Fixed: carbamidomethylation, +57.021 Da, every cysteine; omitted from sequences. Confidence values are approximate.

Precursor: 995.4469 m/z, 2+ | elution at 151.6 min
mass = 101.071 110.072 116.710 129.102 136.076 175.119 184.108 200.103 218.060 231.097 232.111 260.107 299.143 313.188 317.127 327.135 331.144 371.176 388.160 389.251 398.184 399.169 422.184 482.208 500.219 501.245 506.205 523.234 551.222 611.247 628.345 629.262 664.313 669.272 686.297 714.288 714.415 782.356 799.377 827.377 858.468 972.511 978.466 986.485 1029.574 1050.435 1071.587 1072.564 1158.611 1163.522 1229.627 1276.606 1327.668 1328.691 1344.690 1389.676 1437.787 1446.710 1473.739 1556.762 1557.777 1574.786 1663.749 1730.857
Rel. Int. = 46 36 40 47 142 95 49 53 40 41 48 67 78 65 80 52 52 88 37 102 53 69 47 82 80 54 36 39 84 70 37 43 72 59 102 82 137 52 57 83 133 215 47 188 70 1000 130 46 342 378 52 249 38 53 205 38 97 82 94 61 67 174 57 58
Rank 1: YYGCGLIIPECLESCR
P(correct): 99%
Molecular formula: C85H132N22O27S3
From protein: Arsenite methyltransferase (AS3MT, A0A8V0YYR3)
Location: 208-223
Organism: Gallus gallus
Fragment assignments:
y1 175.119
y3 422.184
y4 551.222
y5 664.313
y8 1050.435
y9 1163.522
y10 1276.606
y11 1389.676
y12 1446.710
y14 1663.749
b2 327.135
b6 714.288
b7 827.377
a2 299.143
a6 686.297
a7 799.377
CGL internal 331.144
IPEC internal 500.219
PECLE internal 629.262
imm. Y 136.076

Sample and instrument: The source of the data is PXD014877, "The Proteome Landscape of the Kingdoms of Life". The sample: organism: Gallus gallus; fraction: high-pH fraction 7. Protein digestion was performed with trypsin. MS2 spectra: HCD, acquired on Q Exactive.